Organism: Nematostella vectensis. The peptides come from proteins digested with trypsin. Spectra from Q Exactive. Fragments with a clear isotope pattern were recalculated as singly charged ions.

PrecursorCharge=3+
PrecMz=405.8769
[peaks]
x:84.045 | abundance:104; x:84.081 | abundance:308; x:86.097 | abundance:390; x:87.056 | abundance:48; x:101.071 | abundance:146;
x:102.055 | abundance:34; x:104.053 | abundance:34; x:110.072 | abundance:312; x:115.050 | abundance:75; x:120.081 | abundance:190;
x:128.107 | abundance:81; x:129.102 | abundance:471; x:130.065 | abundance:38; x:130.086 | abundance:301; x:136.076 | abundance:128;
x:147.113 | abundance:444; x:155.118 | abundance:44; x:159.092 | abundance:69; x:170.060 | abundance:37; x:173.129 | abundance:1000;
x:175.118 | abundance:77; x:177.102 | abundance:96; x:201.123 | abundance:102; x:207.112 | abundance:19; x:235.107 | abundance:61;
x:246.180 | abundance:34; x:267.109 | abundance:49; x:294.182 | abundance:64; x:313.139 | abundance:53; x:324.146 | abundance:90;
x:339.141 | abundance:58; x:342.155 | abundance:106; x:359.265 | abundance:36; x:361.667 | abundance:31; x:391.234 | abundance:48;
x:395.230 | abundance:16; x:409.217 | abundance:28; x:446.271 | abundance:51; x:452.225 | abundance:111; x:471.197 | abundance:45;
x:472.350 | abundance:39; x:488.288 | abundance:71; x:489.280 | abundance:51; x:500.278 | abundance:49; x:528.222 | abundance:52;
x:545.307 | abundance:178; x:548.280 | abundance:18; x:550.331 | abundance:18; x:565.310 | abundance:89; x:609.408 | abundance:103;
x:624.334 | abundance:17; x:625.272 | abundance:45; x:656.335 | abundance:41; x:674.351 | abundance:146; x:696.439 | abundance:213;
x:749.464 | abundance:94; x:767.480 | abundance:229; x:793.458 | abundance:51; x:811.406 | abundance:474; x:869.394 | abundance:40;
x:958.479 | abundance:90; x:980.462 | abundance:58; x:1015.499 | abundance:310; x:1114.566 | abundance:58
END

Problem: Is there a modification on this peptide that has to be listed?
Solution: No reportable modification.

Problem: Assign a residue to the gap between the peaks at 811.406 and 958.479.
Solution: Difference 147.073, in line with phenylalanine (F) (residue mass 147.068).

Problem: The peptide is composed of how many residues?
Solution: Peptide length = 11 residues.

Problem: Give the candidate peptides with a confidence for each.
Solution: TVGFHEGPPFK (confidence 0.99)

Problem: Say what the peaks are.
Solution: imm E-H2O 84.045; imm K-NH3 84.081; imm E 102.055; imm H 110.072; imm F 120.081; y1-H2O 129.102; y1-NH3 130.086; y1 147.113; a2 173.129; b2 201.123; internal HE 267.109; y2 294.182; internal GFH 342.155; y3 391.234; internal GFHE 471.197; y4 488.288; y5 545.307; y6-H2O 656.335; y6 674.351; y7 811.406; y8 958.479; y9 1015.499; y10 1114.566

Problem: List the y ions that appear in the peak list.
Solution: y1, y2, y3, y4, y5, y6, y7, y8, y9 and y10.

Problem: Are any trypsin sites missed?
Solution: No missed sites.

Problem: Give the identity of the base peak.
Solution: The peak at m/z 173.129 is a2: the first 2 residues (TV), charge 1+, minus CO.